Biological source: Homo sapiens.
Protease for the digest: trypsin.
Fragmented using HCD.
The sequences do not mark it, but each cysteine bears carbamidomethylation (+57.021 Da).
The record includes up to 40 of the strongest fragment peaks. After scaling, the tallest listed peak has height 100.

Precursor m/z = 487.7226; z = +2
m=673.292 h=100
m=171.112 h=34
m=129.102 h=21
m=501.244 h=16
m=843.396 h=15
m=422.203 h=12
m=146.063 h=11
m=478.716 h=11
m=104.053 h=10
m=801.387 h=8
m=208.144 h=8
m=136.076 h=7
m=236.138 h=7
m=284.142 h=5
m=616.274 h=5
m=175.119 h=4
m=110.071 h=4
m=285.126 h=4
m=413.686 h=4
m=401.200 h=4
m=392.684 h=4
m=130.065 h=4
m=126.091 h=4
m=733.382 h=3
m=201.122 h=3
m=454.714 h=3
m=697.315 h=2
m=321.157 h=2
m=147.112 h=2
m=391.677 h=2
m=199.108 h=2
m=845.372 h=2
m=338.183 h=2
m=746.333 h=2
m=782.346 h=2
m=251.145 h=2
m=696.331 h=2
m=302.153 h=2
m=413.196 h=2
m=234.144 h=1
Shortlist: {"[+42.0106]-MKGDYYR": "98%"}
Precursor error: -2.2 ppm; Explained intensity: 58%; Backbone bonds with an ion: 6 of 6; Stretches of unproven order: none
Labelled peaks: 175.12 y1, 338.18 y2, 501.24 y3, 616.27 y4, 673.29 y5, 801.39 y6, 401.20 y6(2+), 302.15 b2, 321.16 y2-17, 392.68 y6-17(2+), 284.14 b2-18, 285.13 b2-17, 146.06 a1, 478.72 p-18(2+), 104.05 imm. M, 136.08 imm. Y